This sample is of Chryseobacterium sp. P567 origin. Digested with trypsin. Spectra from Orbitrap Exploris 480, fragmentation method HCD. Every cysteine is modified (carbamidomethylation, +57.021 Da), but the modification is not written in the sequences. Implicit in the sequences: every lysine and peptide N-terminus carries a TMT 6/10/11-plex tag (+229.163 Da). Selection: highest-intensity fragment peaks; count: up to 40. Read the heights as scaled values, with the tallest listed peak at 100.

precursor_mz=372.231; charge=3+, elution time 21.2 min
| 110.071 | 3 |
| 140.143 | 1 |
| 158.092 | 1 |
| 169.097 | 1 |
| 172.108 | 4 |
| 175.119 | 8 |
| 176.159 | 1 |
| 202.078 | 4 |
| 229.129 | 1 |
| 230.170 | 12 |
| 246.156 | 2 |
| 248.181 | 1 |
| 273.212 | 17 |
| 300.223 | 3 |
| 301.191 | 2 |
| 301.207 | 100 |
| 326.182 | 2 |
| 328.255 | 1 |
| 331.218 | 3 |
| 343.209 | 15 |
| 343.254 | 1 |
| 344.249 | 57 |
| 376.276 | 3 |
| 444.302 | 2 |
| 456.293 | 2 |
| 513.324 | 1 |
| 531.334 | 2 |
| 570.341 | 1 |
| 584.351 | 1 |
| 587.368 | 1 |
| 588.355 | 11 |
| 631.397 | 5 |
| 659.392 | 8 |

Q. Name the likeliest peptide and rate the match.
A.
- TISGALPAR 0.99

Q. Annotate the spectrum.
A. 158.092 (y1-NH3) | 172.108 (y3++) | 175.119 (y1) | 229.129 (y2-NH3) | 230.170 (intact tag) | 246.156 (y2) | 326.182 (y3-NH3) | 331.218 (b1) | 343.209 (y3) | 444.302 (b2) | 456.293 (y4) | 513.324 (b3-H2O) | 531.334 (b3) | 570.341 (b4-H2O) | 584.351 (y6) | 588.355 (b4) | 631.397 (a5) | 659.392 (b5)

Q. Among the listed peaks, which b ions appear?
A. b1, b2, b3, b4 and b5.

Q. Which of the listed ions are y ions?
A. y1, y2, y3, y4 and y6.